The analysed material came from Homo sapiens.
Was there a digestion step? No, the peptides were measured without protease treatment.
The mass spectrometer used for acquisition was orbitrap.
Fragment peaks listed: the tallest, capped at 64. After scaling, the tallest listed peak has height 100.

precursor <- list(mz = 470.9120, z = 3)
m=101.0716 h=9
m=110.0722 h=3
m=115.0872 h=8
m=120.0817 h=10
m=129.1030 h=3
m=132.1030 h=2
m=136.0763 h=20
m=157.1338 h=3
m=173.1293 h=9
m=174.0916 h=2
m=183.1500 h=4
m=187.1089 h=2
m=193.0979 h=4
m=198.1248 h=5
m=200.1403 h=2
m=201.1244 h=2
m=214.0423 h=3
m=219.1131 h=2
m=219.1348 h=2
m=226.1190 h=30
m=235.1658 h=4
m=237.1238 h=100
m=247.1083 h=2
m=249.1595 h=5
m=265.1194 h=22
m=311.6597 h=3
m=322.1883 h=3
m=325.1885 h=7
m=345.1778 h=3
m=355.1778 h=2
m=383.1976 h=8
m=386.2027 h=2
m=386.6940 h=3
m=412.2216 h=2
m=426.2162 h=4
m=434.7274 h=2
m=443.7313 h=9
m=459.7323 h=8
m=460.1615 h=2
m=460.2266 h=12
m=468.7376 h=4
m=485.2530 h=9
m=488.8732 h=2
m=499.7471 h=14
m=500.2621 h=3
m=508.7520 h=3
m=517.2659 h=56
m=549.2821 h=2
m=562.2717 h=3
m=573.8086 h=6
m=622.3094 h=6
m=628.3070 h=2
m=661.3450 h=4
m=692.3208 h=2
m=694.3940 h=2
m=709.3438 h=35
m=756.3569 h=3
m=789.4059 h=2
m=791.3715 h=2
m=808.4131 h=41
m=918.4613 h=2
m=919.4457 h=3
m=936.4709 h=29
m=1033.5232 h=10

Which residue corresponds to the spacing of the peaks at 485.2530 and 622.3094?
That is a gap of 137.0564, so it matches histidine (H) (residue mass 137.0589).

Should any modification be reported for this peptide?
No, there is none to report.

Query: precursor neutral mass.
1409.714 Da. Working: subtract the proton mass 1.00728 from the m/z, then multiply by 3.

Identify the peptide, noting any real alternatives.
#1 TYLPQVSHYRF: very high

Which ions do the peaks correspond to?
101.0716,imm. Q
110.0722,imm. H
120.0817,imm. F
136.0763,imm. Y
187.1089,int(VS)
198.1248,int(PQ-CO)
226.1190,int(PQ)
237.1238,a2
247.1083,b2-H2O
265.1194,b2
311.6597,y4²⁺
322.1883,y2
325.1885,int(PQV)
345.1778,y8³⁺
355.1778,y5²⁺
412.2216,int(PQVS)
459.7323,y7-H2O²⁺
460.2266,y7-NH3²⁺
468.7376,y7²⁺
485.2530,y3
508.7520,y8-NH3²⁺
517.2659,y8²⁺
549.2821,int(PQVSH)
573.8086,y9²⁺
622.3094,y4
692.3208,y5-NH3
709.3438,y5
808.4131,y6
918.4613,y7-H2O
919.4457,y7-NH3
936.4709,y7
1033.5232,y8